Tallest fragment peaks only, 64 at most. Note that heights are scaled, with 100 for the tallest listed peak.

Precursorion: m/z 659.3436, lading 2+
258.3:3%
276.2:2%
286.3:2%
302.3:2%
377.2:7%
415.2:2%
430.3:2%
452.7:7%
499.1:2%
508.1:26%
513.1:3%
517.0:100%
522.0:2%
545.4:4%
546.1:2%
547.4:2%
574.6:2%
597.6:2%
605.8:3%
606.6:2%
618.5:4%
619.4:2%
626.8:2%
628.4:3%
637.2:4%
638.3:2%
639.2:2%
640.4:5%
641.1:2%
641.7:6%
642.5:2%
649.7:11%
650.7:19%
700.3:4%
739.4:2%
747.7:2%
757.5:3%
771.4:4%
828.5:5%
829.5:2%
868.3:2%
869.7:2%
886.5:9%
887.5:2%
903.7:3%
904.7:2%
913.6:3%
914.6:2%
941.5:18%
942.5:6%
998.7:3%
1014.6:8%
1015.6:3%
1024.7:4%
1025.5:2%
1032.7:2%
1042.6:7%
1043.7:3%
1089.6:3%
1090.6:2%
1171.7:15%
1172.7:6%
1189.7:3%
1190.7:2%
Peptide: (+57.02)-LDEREAGITEK
Confidence: good, 85%
Modified residues: carbamidomethylation on the N-terminus; Molecular formula: C54H92N16O22; Error: +11.7 ppm; Explained intensity: 69%; Cleavages seen: 8 of 10; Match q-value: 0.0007; Protein match: Triosephosphate isomerase (Tpi1, P17751); Taxon: Mus musculus; Residues whose order the peaks leave open: L1-D2, R4-E5
Fragment matches: y9++ 517.0 | y9-H2O++ 508.1 | prec-H2O++ 650.7 | b8 941.5 | b10 1171.7 | y8-NH3 886.5 | b9 1042.6 | y3 377.2 | b10 isotope 1172.7 | b8 isotope 942.5 | b7 828.5 | b5 700.3 | y6 618.5 | b9-H2O 1024.7 | b6 771.4 | y8 903.7 | b9 isotope 1043.7 | a8 913.6 | y8-NH3 isotope 887.5 | b3 415.2 | y5 547.4 | y8 isotope 904.7 | b7 isotope 829.5 | y6 isotope 619.4 | y2 276.2

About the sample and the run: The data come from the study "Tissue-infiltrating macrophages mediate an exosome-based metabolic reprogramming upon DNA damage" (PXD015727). The sample comes from Mus musculus. Conditions of this sample: run type: fraction series; material: bone marrow-derived macrophage conditioned medium; medium: serum-free medium; time: 24 hours culture; extract: SDS-PAGE gel slices, in-gel trypsin digest. Digestion enzyme: trypsin. The experiment used LTQ Orbitrap as its mass spectrometer. Expect fragment mass errors of up to 0.5 m/z.